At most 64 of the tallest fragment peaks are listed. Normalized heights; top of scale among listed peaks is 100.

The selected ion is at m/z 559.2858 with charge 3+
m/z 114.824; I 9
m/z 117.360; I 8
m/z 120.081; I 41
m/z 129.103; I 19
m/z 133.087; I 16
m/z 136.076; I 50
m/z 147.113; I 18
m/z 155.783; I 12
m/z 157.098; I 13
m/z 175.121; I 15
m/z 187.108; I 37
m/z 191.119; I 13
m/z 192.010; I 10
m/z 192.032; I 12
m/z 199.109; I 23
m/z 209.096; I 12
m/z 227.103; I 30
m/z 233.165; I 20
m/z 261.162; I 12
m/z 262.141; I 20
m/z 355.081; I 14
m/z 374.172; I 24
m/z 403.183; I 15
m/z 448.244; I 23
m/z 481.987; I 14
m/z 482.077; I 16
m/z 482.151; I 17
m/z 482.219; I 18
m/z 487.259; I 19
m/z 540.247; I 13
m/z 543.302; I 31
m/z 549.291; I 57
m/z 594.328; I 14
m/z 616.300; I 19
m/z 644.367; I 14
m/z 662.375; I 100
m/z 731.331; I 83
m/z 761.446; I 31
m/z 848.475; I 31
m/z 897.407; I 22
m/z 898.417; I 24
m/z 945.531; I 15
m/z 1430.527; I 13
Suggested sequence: PEFLEDPSVLTK(cm)DK [more likely than not, 75%]
Precursor neutral mass: 1674.836 Da
Matched peaks: 147.11 [y1], 262.14 [y2], 448.24 [y3], 549.29 [y4], 662.38 [y5], 761.45 [y6], 848.48 [y7], 945.53 [y8], 227.10 [b2], 374.17 [b3], 487.26 [b4], 616.30 [b5], 731.33 [b6], 129.10 [y1-H2O], 644.37 [y5-H2O], 209.10 [b2-H2O], 897.41 [b8-H2O], 199.11 [a2], 187.11 [SV internal], 233.17 [FL-CO internal], 261.16 [FL internal], 403.18 [TK(cm)D internal], 120.08 [imm F], 898.42 [b8-H2O 13C]

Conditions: The sample was sourced from Homo sapiens. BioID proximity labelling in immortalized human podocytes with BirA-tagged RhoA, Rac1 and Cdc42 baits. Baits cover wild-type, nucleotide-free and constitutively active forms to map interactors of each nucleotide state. Doxycycline-induced BirA-Rho GTPase, 50 uM biotin 16 h, RIPA lysis, streptavidin pulldown, gel stacking band, trypsin digestion, nanoLC 3 h gradient, Orbitrap Fusion HCD, Mascot search. The sample: material: immortalized podocytes, streptavidin pulldown; treatment: BioID bait Rac1; genotype: wild type. Proteins were digested with trypsin. The instrument in this experiment was Orbitrap Fusion.